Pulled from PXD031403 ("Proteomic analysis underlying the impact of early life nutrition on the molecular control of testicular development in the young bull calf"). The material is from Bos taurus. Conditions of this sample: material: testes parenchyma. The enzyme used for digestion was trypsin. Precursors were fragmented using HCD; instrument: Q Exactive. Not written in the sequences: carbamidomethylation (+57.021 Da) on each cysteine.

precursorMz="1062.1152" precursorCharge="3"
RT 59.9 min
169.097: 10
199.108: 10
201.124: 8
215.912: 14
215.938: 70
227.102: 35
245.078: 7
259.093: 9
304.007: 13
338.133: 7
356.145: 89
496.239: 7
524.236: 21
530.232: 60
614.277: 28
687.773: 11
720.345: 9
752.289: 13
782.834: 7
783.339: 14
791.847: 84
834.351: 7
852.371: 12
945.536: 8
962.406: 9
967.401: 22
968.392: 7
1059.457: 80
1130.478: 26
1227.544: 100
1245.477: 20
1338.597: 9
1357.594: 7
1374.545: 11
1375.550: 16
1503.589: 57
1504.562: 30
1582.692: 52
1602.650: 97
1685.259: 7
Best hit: DLDEHELDYDEEVPEEPAPGAQEDDAEK
Posterior probability: 0.90
Other contenders: none close
PTMs: none
Chemical formula: C133H194N32O59
Intensity explained: 84%
Backbone bonds with an ion: 11 of 27
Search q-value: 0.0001
Protein: Zinc finger CCCH-type containing 18 (ZC3H18, G3MX37)
Residues: 108-135
Measured neutral mass: 3183.324 Da
Explained peaks: 1227.544: y12 | 1602.650: b13 | 356.145: internal-PEE | 791.847: y15^2 | 1059.457: y10 | 530.232: y10^2 | 1503.589: b12 | 1582.692: y15 | 227.102: internal-PE | 614.277: y12^2 | 1130.478: b9 | 967.401: b8 | 524.236: internal-PEEPA | 1245.477: b10 | 1375.550: b11 13C | 783.339: y15-NH3^2 | 752.289: b12^2 | 852.371: b7 | 1374.545: b11 | 687.773: b11^2 | 199.108: internal-PE-CO | 169.097: internal-PA | 962.406: y9 | 259.093: internal-EE | 1338.597: y13-H2O | 201.124: a2 | 782.834: y15-H2O^2 | 245.078: internal-DE | 834.351: y7 | 338.133: internal-PEE-H2O